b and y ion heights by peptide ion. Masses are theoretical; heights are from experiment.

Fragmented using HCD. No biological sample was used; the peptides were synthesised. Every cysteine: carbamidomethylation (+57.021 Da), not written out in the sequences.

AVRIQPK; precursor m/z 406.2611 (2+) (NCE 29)
    147.113(170) y1
    171.113(70) b2
    244.166(610) y2
    284.682(120) b5^2
    327.214(150) b3
    440.298(130) b4
    485.308(20) y4
    568.357(1000) b5
    641.409(80) y5
    740.478(20) y6

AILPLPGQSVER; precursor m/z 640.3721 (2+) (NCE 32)
    175.119(70) y1
    185.128(320) b2
    298.213(60) b3
    386.701(430) y7^2
    395.265(50) b4
    443.243(50) y8^2
    490.262(30) y4
    491.769(70) y9^2
    548.311(70) y10^2
    618.321(30) y5
    675.342(70) y6
    772.395(1000) y7
    885.479(80) y8
    982.532(820) y9
    1095.616(40) y10

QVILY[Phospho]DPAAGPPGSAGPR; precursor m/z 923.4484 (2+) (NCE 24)
    228.134(220) b2
    272.172(20) y2
    329.193(70) y3
    341.218(310) b3
    400.230(60) y4
    454.302(150) b4
    517.773(110) y12^2
    641.337(60) y7
    696.801(30) y14^2
    697.332(160) b5
    738.389(490) y8
    753.343(180) y15^2
    795.411(840) y9
    809.885(600) y16^2
    812.359(260) b6
    866.448(300) y10
    937.485(70) y11
    980.449(70) b8
    1034.538(1000) y12
    1051.486(200) b9
    1108.507(130) b10
    1149.565(560) y13
    1205.560(20) b11
    1392.594(380) y14
    1505.678(320) y15
    1618.762(100) y16

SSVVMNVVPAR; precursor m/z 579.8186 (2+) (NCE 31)
    175.071(50) b2
    175.119(240) y1
    274.140(450) b3
    343.209(600) y3
    373.208(240) b4
    442.277(470) y4
    541.346(210) y5
    655.389(740) y6
    717.360(90) b7
    786.429(1000) y7
    885.497(560) y8
    984.566(60) y9

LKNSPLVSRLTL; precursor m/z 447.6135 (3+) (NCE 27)
    132.102(110) y1
    233.150(40) y2
    242.186(40) b2
    270.661(200) b5^2
    327.203(80) b6^2
    344.721(60) y6^2
    356.229(10) b3
    376.737(20) b7^2
    443.261(100) b4
    449.790(30) y8^2
    498.303(40) b9^2
    502.335(70) y4
    540.314(190) b5
    554.846(40) b10^2
    589.367(1000) y5
    605.369(70) b11^2
    614.375(80) y11^2
    653.398(280) b6
    688.435(870) y6
    801.519(70) y7